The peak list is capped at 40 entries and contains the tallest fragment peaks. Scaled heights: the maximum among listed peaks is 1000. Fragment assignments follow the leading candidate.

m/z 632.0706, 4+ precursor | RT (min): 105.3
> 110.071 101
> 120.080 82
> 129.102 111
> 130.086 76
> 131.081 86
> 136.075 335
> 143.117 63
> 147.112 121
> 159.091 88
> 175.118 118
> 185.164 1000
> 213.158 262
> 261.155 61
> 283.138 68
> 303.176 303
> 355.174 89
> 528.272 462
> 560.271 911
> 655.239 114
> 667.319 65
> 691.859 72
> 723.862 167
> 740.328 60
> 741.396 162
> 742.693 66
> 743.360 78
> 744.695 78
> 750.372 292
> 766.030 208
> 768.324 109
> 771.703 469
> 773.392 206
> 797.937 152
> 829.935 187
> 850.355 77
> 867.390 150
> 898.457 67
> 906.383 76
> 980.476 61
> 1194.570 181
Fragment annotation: 175.118 (y1+) | 303.176 (y3+) | 850.355 (y8+) | 560.271 (y10++) | 667.319 (y12++) | 723.862 (y13++) | 773.392 (y14++) | 829.935 (y15++) | 898.457 (y16++) | 742.693 (y21+++) | 771.703 (y22+++) | 213.158 (b2+) | 867.390 (b9+) | 980.476 (b10+) | 528.272 (y10-CH4SO++) | 691.859 (y13-CH4SO++) | 741.396 (y14-CH4SO++) | 797.937 (y15-CH4SO++) | 185.164 (a2+) | 110.071 (imm. H)
Candidate peptides:
  LVSGGSDNHLVLVDLRPMGM[+15.9949]DGAR, 50%
  LVSGGSDNHLVLVDLRPM[+15.9949]GMDGAR, 40%
The doubt is over which residue is modified.
Observed mass: 2524.253 Da

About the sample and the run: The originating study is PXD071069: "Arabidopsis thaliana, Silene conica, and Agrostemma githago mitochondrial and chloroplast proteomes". Digestion was done with trypsin. Instrument and fragmentation method: Q Exactive HF, HCD.